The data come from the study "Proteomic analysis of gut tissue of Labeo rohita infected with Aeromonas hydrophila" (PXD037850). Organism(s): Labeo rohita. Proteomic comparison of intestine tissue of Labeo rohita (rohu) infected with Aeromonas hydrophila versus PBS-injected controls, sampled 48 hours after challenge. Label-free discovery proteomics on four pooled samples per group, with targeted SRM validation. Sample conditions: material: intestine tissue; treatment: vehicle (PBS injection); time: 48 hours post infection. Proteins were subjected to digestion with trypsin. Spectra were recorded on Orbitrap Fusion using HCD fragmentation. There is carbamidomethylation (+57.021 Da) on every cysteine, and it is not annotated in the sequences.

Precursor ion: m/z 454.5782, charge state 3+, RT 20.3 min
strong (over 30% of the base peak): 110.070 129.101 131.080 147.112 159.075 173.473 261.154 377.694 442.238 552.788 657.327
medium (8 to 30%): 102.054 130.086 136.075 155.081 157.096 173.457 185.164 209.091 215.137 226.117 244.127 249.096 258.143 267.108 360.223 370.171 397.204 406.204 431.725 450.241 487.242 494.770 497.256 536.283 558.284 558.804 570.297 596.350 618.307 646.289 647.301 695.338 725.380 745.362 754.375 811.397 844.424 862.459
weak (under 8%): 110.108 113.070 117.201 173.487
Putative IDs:
  TGVIEHEHVVNK	99%
PTMs: none
Molecular formula: C59H96N18O19
Calculated mass: 1360.7099 Da
Share of listed intensity explained: 44%
Cleavages seen: 8 of 11
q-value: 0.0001
Measured neutral mass: 1360.713 Da
Order taken from the database: T1-G2, I4-E5, H8-V9
Ions assigned:
mz,ion
147.112,y1
261.154,y2
131.080,y2^2
360.223,y3
596.350,y5
725.380,y6
431.725,y7^2
552.788,y9^2
159.075,b2
258.143,b3
129.101,y1-H2O
130.086,y1-NH3
244.127,y2-NH3
844.424,y7-H2O
487.242,y8-H2O^2
450.241,HVVN internal
102.054,imm. E
110.070,imm. H